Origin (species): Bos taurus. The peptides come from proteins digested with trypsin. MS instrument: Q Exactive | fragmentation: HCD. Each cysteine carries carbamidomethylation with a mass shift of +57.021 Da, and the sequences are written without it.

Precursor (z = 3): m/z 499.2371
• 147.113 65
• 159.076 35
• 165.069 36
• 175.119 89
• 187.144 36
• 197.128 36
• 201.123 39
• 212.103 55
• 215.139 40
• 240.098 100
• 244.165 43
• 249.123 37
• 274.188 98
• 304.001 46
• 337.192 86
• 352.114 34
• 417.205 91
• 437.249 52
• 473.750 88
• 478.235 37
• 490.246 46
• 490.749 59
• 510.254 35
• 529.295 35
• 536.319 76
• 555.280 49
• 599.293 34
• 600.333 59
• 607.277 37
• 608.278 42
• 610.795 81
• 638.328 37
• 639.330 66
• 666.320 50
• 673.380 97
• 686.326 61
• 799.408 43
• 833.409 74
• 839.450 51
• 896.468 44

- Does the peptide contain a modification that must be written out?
  Modifications to report: none.

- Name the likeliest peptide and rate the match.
  1. EQEYLCHVYVR (confident, 99%)

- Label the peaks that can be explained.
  [(175.119, "y1"), (240.098, "b2-H2O"), (274.188, "y2"), (337.192, "y5^2+"), (417.205, "y6^2+"), (437.249, "y3"), (473.750, "y7^2+"), (536.319, "y4"), (555.280, "y8^2+"), (610.795, "y9-H2O^2+"), (673.380, "y5"), (833.409, "y6")]

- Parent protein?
  Synaptobrevin homolog YKT6 (YKT6, Q3T000), residues 61 to 71.